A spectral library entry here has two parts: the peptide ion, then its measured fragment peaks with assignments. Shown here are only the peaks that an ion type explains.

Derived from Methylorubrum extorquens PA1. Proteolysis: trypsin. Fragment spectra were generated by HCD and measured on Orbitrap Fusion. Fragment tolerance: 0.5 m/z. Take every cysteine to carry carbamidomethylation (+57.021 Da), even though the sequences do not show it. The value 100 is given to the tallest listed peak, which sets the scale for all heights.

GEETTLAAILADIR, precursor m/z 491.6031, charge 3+
157.14, 11 (y1-H2O)
158.99, 19 (a2 or b3 2+)
175.27, 7 (y1)
187.07, 18 (b2)
288.13, 100 (y2 or a3)
403.29, 21 (y3)
474.23, 40 (y4)
587.38, 61 (y5)
588.42, 11 (y5 iso1)
684.43, 10 (b7-H2O)
700.52, 14 (y6)
755.47, 15 (b8-H2O)
771.62, 16 (y7)
773.66, 10 (b8)
842.69, 6 (y8)
Match probability: 0.99